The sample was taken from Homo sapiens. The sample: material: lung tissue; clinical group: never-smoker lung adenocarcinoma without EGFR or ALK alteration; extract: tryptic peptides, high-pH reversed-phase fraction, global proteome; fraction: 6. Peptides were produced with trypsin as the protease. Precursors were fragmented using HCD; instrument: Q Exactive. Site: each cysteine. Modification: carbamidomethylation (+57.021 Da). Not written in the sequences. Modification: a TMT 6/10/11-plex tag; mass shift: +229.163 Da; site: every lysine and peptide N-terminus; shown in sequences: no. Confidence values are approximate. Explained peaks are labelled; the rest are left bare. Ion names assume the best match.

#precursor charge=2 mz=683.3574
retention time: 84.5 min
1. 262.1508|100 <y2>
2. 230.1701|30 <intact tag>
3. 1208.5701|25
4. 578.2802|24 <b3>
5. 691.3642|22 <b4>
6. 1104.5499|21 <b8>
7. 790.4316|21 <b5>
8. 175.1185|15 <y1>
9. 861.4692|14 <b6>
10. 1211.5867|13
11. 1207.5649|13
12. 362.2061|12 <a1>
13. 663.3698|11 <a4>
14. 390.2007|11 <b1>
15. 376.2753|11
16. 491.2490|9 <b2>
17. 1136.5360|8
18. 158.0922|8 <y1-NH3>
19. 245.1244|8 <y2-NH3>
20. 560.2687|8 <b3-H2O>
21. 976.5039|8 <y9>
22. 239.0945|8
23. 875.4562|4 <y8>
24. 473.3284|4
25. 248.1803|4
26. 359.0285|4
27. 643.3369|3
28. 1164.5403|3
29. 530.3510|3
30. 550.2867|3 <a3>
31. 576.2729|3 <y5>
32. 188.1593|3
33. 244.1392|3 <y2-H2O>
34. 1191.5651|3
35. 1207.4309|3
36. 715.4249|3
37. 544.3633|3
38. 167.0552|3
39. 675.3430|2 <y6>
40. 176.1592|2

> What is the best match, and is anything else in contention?
CTSIVAQDSR
P(correct): 0.90

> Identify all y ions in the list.
y1, y2, y5, y6, y8 and y9.

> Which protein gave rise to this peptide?
N-acylethanolamine-hydrolyzing acid amidase (NAAA, Q02083), residues 126 to 135.

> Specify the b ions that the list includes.
b1, b2, b3, b4, b5, b6 and b8.